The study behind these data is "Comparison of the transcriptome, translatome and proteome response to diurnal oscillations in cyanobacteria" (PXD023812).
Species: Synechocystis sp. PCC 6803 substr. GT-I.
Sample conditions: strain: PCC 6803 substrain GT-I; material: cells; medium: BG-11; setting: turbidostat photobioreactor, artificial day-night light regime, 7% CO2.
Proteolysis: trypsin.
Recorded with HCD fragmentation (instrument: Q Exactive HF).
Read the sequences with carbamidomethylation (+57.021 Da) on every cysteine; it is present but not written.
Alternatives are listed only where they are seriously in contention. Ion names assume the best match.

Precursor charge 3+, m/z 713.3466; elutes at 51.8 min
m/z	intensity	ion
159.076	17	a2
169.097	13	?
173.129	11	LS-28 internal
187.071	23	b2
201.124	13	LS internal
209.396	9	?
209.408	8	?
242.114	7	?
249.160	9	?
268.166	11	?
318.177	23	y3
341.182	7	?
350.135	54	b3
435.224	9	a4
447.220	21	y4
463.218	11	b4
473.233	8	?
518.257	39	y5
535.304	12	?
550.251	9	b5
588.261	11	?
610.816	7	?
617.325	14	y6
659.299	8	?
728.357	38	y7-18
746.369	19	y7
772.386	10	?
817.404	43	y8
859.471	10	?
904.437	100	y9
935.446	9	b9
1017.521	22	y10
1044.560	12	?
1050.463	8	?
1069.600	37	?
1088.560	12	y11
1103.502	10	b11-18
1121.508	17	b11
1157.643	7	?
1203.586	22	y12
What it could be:
  GEYLSGSQLDALSAT[Formyl]VAEGNK (prob. 0.90)
PTMs: formylation on T15
Calculated mass: 2137.0175 Da
Intensity explained: 73%
Backbone bonds with an ion: 14 of 20
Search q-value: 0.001
Protein: C-phycocyanin beta subunit (cpcB, Q54714)
Position in protein: 16-36
Organism: Synechocystis sp.